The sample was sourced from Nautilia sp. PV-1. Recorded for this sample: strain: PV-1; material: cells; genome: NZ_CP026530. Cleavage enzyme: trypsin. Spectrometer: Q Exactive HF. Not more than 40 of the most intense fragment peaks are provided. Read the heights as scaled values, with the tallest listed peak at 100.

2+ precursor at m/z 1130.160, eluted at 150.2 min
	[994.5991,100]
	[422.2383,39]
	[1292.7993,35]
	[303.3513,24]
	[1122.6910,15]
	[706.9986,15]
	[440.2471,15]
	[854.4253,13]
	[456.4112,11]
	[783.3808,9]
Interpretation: (+26)-AGITAVEDALGIKPPLNALLTR, low
What each peak is:
b5-H2O: 422.2383
b5: 440.2471
b8: 783.3808
b9: 854.4253
y9: 994.5991
y10: 1122.6910
y12: 1292.7993